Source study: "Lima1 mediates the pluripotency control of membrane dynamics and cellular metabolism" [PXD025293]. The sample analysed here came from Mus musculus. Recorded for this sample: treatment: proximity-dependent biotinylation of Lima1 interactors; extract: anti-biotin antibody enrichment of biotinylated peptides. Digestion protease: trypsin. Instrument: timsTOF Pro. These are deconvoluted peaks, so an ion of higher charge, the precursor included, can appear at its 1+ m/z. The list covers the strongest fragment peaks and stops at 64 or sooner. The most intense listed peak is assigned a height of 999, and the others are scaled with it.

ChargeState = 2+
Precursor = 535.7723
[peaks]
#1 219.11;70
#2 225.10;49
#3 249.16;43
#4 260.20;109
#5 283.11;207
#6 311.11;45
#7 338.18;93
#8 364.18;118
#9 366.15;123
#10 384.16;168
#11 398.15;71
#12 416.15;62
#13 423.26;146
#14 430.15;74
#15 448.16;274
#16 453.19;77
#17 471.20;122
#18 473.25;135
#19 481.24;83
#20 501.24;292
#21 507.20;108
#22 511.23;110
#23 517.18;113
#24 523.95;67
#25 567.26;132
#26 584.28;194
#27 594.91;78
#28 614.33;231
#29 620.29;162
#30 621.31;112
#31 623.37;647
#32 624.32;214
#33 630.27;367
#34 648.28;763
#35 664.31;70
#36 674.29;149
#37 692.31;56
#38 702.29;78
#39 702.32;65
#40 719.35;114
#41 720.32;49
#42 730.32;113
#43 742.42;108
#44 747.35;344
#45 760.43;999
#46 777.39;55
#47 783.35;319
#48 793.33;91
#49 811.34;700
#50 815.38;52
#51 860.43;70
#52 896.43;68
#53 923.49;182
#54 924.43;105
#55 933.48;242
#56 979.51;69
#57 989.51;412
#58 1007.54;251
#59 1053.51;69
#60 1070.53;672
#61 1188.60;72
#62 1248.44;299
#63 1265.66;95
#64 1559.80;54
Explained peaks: {"y6": 760.43, "b5": 648.28, "b6": 811.34, "p": 1070.53, "y5": 623.37, "b5-18": 630.27, "b6-64": 747.35, "a6": 783.35, "internal YHSL": 501.24, "b3": 448.16, "a2": 283.11, "b5-64": 584.28, "y7": 923.49, "b3-64": 384.16, "a5": 620.29, "y3": 423.26, "b4-64": 471.20, "internal SLY": 364.18, "b4-18": 517.18, "y2": 260.20, "y6-18": 742.42, "b7": 924.43, "internal HSL": 338.18, "b6-18": 793.33, "b3-18": 430.15, "b7-64": 860.43, "a7": 896.43, "internal HS": 225.10}
Leading candidate: M[+15.9949]YHSLYLK, confident
Theoretical neutral mass: 1069.5267 Da
Error: +3.2 ppm
Share of listed intensity explained: 65%
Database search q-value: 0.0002
Protein: Large ribosomal subunit protein eL19 (Rpl19, P84099)
Protein positions: 119-126
Species: Mus musculus
Order not fixed by the main ion series: S4-L5